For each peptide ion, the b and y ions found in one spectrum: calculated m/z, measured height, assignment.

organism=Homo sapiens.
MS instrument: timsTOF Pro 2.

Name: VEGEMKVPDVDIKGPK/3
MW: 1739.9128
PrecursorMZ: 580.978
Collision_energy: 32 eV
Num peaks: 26
151.097 34 y3++
229.118 206 b2
271.687 305 y5++
301.187 294 y3
378.734 496 y7++
415.182 229 b4
429.282 366 y4
484.774 359 y9++
534.308 343 y10++
542.366 221 y5
546.223 271 b5
598.356 412 y11++
657.393 248 y6
663.876 328 y12++
674.318 233 b6
728.397 381 y13++
756.461 450 y7
756.908 999 y14++
773.386 252 b7
821.429 381 y15++
871.488 618 y8
968.541 694 y9
985.466 301 b9
1067.609 423 y10
1195.704 214 y11
1199.561 210 b11

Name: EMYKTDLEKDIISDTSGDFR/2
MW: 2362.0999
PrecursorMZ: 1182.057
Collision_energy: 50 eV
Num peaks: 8
261.090 999 b2
322.187 927 y2
552.249 442 b4
682.315 622 y6
768.323 717 b6
884.374 413 y8
1253.572 239 b10
1353.664 65 y12

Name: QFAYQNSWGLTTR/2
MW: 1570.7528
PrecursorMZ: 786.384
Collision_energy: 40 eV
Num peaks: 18
276.134 326 b2
347.171 659 b3
377.214 439 y3
490.298 166 y4
510.235 281 b4
547.320 643 y5
638.293 163 b5
733.399 345 y6
752.336 132 b6
820.431 395 y7
839.368 284 b7
934.474 999 y8
1025.448 121 b8
1062.533 798 y9
1225.596 108 y10
1296.601 201 b11
1296.633 215 y11
1443.702 127 y12

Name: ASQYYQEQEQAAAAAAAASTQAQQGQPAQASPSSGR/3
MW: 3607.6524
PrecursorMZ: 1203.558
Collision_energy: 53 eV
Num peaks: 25
319.172 798 y3
450.198 756 b4
503.257 823 y5
543.270 848 y11++
590.289 890 y6
613.262 546 b5
661.326 613 y7
699.840 999 y14++
789.385 395 y8
849.911 672 y17++
957.475 487 y10
998.421 92 b8
999.983 907 y21++
1085.533 571 y11
1106.539 470 y24++
1127.464 865 b9
1142.555 369 y12
1255.523 571 b10
1270.613 395 y13
1326.560 697 b11
1397.597 260 b12
1398.672 487 y14
1434.677 76 y30++
1469.709 311 y15
1539.671 336 b14

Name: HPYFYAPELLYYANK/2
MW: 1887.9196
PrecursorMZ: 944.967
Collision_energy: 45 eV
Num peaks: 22
235.119 686 b2
261.156 646 y2
332.193 999 y3
398.182 856 b3
495.256 442 y4
545.251 754 b4
658.320 693 y5
708.314 442 b5
771.404 415 y6
779.351 544 b6
876.404 380 b7
884.488 455 y7
1005.446 394 b8
1110.583 517 y9
1118.531 442 b9
1181.620 632 y10
1231.615 251 b10
1344.683 353 y11
1394.678 306 b11
1557.741 272 b12
1628.778 557 b13
1654.815 231 y13

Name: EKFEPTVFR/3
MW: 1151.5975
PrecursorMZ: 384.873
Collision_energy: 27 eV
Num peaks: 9
310.182 785 y5++
322.187 519 y2
421.256 595 y3
522.303 999 y4
534.256 435 b4
619.356 351 y5
631.309 564 b5
732.356 496 b6
895.467 259 y7

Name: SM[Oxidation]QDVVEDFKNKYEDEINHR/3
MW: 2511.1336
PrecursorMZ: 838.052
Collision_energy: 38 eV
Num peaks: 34
363.133 619 b3
478.160 152 b4
539.305 660 y4
577.229 935 b5
602.291 526 y9++
659.313 491 y10++
668.347 245 y5
676.297 403 b6
719.338 444 b12++
723.360 427 y11++
783.374 836 y6
796.894 608 y12++
800.869 438 b13++
805.340 199 b7
854.408 508 y13++
865.391 427 b14++
912.417 467 y7
918.929 678 y14++
920.367 280 b8
922.904 438 b15++
968.463 999 y15++
987.425 473 b16++
1017.998 590 y16++
1067.435 257 b9
1075.480 315 y8
1075.511 666 y17++
1139.540 333 y18++
1169.518 602 b19++
1195.530 263 b10
1203.575 269 y9
1317.618 105 y10
1437.668 58 b12
1445.713 263 y11
1592.782 53 y12